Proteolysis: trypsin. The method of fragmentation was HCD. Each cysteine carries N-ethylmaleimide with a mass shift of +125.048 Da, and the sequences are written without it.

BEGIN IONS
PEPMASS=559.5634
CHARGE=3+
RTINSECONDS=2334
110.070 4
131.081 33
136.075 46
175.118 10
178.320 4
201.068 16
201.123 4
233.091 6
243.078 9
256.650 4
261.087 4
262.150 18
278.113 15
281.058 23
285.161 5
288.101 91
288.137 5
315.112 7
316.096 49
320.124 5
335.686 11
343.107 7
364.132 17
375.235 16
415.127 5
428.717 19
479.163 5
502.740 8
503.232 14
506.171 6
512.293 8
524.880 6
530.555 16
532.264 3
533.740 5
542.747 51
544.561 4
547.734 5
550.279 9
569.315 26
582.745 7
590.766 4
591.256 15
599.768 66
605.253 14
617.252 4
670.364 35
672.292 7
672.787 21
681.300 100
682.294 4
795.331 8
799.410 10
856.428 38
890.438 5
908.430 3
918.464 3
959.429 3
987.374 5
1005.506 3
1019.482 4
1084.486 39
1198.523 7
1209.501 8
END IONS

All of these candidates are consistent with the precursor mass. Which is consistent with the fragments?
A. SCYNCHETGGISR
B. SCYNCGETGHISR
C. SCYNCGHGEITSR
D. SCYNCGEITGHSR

B, namely SCYNCGETGHISR.

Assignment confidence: 99%
Peaks accounted for:
m/z 110.070: imm(H)
m/z 136.075: imm(Y)
m/z 175.118: y(1)
m/z 201.123: IS internal
m/z 256.650: y(4)++
m/z 262.150: y(2)
m/z 278.113: YN internal
m/z 285.161: y(5)++
m/z 288.101: a(2)
m/z 315.112: NC-CO internal
m/z 316.096: b(2)
m/z 335.686: y(6)++
m/z 343.107: NC internal
m/z 375.235: y(3)
m/z 415.127: CGE internal
m/z 428.717: y(8)++
m/z 479.163: b(3)
m/z 506.171: CYN internal
m/z 512.293: y(4)
m/z 530.555: y(12)+++
m/z 533.740: y(9)-H2O++
m/z 542.747: y(9)++
m/z 569.315: y(5)
m/z 590.766: y(10)-H2O++
m/z 591.256: y(10)-NH3++
m/z 599.768: y(10)++
m/z 670.364: y(6)
m/z 672.292: y(11)-H2O++
m/z 672.787: y(11)-NH3++
m/z 681.300: y(11)++
m/z 795.331: y(12)++
m/z 799.410: y(7)
m/z 856.428: y(8)
m/z 1084.486: y(9)
m/z 1198.523: y(10)